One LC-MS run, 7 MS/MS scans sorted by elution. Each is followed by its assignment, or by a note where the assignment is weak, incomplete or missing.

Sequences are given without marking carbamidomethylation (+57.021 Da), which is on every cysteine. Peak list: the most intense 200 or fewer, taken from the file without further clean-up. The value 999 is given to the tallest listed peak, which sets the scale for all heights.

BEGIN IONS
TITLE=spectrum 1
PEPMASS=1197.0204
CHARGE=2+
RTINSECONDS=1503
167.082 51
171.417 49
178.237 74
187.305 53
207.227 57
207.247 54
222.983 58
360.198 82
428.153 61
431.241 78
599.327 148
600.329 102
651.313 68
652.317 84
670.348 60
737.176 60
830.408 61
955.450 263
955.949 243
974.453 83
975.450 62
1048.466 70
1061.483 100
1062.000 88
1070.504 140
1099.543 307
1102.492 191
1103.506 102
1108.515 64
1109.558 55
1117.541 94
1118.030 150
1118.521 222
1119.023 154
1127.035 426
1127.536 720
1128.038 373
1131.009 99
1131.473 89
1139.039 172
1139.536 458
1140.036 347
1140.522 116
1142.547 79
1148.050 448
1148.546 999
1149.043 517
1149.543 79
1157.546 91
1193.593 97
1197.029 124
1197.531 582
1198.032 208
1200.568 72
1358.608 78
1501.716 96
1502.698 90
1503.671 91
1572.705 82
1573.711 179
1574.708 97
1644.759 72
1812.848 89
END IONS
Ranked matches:
#1 STAGS[Phospho]PPAAAGSGTGPAGSCAPAAGAGR isolated at M+1	55%
#2 S[Phospho]TAGSPPAAAGSGTGPAGSCAPAAGAGR isolated at M+1	20%
#3 STAGSPPAAAGSGT[Phospho]GPAGSCAPAAGAGR isolated at M+1	10%
Same sequence; the site is what is uncertain.
Organism: Mus musculus
Fragment matches for the leading candidate: y4 360.198 | y5 431.241 | y7 599.327 | y7 13C 600.329 | b8-H3PO4 651.313 | b8-H3PO4 13C 652.317 | y9 830.408 | y11 974.453 | y11 13C 975.450 | y26++ 1102.492 | y13 1142.547 | y18 1501.716 | y19 1572.705 | y19 13C 1573.711 | y19 13C2 1574.708

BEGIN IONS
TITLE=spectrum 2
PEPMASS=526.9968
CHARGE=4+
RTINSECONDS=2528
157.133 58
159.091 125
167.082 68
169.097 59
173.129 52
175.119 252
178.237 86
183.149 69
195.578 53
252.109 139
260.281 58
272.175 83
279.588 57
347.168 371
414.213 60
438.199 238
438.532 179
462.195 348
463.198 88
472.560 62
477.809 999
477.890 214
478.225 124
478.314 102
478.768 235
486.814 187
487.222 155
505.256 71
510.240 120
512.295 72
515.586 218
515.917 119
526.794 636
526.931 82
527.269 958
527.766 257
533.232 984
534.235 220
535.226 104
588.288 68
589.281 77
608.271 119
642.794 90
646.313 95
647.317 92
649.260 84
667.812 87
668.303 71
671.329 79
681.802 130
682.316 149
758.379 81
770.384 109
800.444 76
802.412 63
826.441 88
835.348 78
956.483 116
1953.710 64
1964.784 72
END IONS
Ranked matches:
#1 HNGPENWHKDFPIAN[Deamidated]GDR	99%
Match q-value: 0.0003 | Order not shown by the fragments: H1-N2, G3-E5, N6-W7, H8-D10, G16-D17
Fragment matches: Imm-W 159.091 | y1 175.119 | b2 252.109 | y3 347.168 | y4 462.195 | y4 13C 463.198 | b12+++ 487.222 | y5 533.232 | y5 13C 534.235 | b5 535.226 | b10++ 608.271 | y6 646.313 | b11++ 681.802 | b7 835.348

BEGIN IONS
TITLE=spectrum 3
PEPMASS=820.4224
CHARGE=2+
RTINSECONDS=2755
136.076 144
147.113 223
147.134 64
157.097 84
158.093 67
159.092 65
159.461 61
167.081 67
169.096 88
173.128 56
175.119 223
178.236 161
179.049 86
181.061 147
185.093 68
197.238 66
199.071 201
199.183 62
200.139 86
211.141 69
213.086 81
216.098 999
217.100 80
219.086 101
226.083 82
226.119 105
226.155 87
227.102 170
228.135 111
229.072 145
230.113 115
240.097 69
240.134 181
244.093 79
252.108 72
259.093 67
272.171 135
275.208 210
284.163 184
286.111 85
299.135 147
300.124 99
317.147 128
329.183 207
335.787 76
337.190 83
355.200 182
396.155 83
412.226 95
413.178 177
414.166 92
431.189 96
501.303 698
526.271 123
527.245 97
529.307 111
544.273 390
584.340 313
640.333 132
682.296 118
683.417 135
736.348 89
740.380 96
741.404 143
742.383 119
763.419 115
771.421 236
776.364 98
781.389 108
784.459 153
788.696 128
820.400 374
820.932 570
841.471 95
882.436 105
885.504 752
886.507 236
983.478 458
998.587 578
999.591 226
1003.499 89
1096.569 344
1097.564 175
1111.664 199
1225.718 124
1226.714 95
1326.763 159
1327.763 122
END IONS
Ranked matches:
#1 SQTNLITTVT[Phospho]PEKK	99%
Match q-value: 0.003 | Cleavage: one end was not made by the enzyme | Order not shown by the fragments: S1-Q2, V9-T10, P11-E12
Fragment matches: y1 147.113 | b2-NH3 199.071 | int NL-CO 200.139 | b2 216.098 | b2 13C 217.100 | int PE 227.102 | int NL 228.135 | int QT 230.113 | y2 275.208 | b3-H2O 299.135 | b3 317.147 | int TNL 329.183 | int PEK-H2O 337.190 | int PEK 355.200 | b4-H2O 413.178 | b4-NH3 414.166 | b4 431.189 | y4 501.303 | b5-NH3 527.245 | b5 544.273 | y5-H3PO4 584.340 | b6-NH3 640.333 | y6-H3PO4 683.417 | y6 781.389 | y7-H3PO4 784.459 | y7 882.436 | y8-H3PO4 885.504 | y8-H3PO4 13C 886.507 | y8 983.478 | y9-H3PO4 998.587 | y9-H3PO4 13C 999.591 | y9 1096.569 | y9 13C 1097.564 | y10-H3PO4 1111.664 | y11-H3PO4 1225.718 | y11-H3PO4 13C 1226.714 | y12-H3PO4 1326.763 | y12-H3PO4 13C 1327.763

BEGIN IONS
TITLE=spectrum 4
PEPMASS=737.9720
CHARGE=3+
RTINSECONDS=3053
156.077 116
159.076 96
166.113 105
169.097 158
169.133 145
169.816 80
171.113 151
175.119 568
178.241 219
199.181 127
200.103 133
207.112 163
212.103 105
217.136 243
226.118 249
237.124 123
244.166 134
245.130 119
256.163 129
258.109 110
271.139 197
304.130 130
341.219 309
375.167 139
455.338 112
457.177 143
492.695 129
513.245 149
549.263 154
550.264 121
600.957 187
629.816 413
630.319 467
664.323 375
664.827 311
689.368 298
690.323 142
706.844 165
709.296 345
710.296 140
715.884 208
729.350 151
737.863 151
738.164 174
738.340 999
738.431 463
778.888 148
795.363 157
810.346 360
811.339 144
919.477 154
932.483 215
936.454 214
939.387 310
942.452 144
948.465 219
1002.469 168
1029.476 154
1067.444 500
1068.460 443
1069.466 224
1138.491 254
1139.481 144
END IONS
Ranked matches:
#1 SFS[Phospho]APYPTAAAGAETCSSAER isolated at M+1	30%
#2 S[Phospho]FSAPYPTAAAGAETCSSAER isolated at M+1	25%
#3 SFSAPY[Phospho]PTAAAGAETCSSAER isolated at M+1	15%
#4 SFSAPYPT[Phospho]AAAGAETCSSAER isolated at M+1	15%
Same sequence; the site is what is uncertain.
Organism: Mus musculus
Fragment matches for the leading candidate: y1 175.119 | int AAG 200.103 | a2 207.112 | int GAE 258.109 | int AAAG 271.139 | b3-H3PO4 304.130 | b4-H3PO4 375.167 | y5 549.263 | y5 13C 550.264 | y6 709.296 | y6 13C 710.296 | y7 810.346 | y8 939.387 | y10 1067.444 | y11 1138.491

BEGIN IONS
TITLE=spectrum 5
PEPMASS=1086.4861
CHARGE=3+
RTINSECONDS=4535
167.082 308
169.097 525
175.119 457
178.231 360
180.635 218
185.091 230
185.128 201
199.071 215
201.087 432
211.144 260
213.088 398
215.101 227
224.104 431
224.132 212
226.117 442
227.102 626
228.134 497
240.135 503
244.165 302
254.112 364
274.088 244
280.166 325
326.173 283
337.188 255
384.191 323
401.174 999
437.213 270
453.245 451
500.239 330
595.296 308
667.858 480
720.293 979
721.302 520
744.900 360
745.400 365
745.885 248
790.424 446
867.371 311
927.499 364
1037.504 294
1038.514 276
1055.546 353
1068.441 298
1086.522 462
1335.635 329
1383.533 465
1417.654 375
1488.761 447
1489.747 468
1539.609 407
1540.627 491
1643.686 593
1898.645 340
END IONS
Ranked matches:
#1 REDGFDFSNEADSSIPGS[Phospho]PIQHGSTDLGIK isolated at M+1	85%
Organism: Mus musculus | Order not shown by the fragments: R1-D3, G4-D6, S8-N9, E10-D12, S13-I20, G23-K30
Fragment matches: b3 401.174 | y13-H3PO4++ 667.858 | b6 720.293 | b6 13C 721.302 | y15-H3PO4++ 744.900 | y15-H3PO4++ 13C 745.400 | y8 790.424 | b7 867.371 | y9 927.499 | y10 1055.546 | b9 1068.441 | b12 1383.533 | y15-H3PO4 1488.761 | b14-H2O 1539.609

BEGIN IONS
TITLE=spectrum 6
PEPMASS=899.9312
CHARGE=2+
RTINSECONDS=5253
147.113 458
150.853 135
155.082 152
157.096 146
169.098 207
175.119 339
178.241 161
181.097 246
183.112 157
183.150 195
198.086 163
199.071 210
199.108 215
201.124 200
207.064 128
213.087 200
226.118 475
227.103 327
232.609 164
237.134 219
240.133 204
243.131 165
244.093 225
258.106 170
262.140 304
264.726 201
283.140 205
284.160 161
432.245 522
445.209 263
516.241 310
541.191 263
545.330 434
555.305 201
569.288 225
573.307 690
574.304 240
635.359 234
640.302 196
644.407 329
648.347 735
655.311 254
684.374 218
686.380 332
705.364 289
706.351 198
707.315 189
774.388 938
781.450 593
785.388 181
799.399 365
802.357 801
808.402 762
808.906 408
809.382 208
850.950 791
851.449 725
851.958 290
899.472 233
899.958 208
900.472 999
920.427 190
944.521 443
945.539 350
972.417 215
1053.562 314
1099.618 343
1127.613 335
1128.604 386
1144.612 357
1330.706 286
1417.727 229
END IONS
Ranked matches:
#1 LST[Phospho]SGESLYHVLGLDK	60%
#2 LS[Phospho]TSGESLYHVLGLDK	30%
#3 LSTS[Phospho]GESLYHVLGLDK	5%
Same sequence; the site is what is uncertain.
Organism: Mus musculus
Fragment matches for the leading candidate: y1 147.113 | b2-H2O 183.112 | b2 201.124 | y2 262.140 | b3-H3PO4 284.160 | y4 432.245 | y5 545.330 | y7 781.450 | precursor-H3PO4++ 850.950 | precursor-H3PO4++ 13C 851.449 | precursor-H3PO4++ 13C2 851.958 | y8 944.521 | y10-NH3 1127.613 | y12 1330.706 | y13 1417.727

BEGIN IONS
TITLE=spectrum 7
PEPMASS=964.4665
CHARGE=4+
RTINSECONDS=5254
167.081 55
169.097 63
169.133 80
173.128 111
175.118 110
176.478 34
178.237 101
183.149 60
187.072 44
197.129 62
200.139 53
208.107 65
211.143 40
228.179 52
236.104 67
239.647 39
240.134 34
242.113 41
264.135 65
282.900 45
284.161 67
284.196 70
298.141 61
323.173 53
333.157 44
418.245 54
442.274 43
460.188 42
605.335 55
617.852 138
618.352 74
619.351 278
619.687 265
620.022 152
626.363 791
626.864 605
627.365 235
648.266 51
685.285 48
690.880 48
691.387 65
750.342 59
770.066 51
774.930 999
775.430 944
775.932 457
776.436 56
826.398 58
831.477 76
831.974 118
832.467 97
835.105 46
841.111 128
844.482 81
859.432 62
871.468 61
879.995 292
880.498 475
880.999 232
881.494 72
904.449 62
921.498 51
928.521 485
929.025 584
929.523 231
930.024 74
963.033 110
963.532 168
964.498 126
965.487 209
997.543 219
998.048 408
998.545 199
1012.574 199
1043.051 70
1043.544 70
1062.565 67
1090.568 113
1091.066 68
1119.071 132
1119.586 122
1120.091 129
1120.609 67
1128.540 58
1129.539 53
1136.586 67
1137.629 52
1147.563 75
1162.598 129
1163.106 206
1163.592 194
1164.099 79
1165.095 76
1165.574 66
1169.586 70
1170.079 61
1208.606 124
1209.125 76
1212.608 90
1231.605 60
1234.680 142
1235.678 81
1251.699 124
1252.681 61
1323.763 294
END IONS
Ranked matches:
#1 GLLSQNGSFGPSPVSGGECS[Phospho]PPLPAEPPGRPLSATLSR isolated at M+1	40%
#2 GLLSQN[Deamidated]GSFGPS[Phospho]PVSGGECSPPLPAEPPGRPLSATLSR	30%
#3 GLLSQNGSFGPS[Phospho]PVSGGECSPPLPAEPPGRPLSATLSR isolated at M+1	10%
Organism: Mus musculus
Fragment matches for the leading candidate: int PA 169.097 | int PV-CO 169.133 | y1 175.118 | int PL-CO 183.149 | int GE 187.072 | int PV 197.129 | int PL 211.143 | int GPS 242.113 | int SPV 284.161 | b3 284.196 | int PAE 298.141 | y12-NH3++ 617.852 | y12-NH3++ 13C 618.352 | y18+++ 619.351 | y18+++ 13C 619.687 | y18+++ 13C2 620.022 | y12++ 626.363 | y12++ 13C 626.864 | y12++ 13C2 627.365 | y13++ 690.880 | y13++ 13C 691.387 | y15++ 774.930 | y15++ 13C 775.430 | y15++ 13C2 775.932 | y15++ 13C3 776.436 | y16++ 831.477 | y16++ 13C 831.974 | y8 844.482 | y17-NH3++ 871.468 | y17++ 879.995 | y17++ 13C 880.498 | y17++ 13C2 880.999 | y17++ 13C3 881.494 | b9 904.449 | y18++ 928.521 | y18++ 13C 929.025 | y18++ 13C2 929.523 | y18++ 13C3 930.024 | y20-H3PO4++ 1043.051 | y20-H3PO4++ 13C 1043.544 | b12-NH3 1128.540 | b12-NH3 13C 1129.539 | y11-NH3 1137.629 | y21-H2O++ 1147.563 | y12-NH3 1234.680 | y12-NH3 13C 1235.678 | y12 1251.699

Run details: In terms of species, the sample is from Mus musculus. Sample details: strain: C57; material: sensorimotor cortex homogenate; treatment: alpha-synuclein preformed fibrils; time: 3 months post-injection; extract: phosphopeptide enrichment (PolyMAC). Cleaved with trypsin. MS2 spectra: HCD, acquired on Orbitrap Fusion Lumos.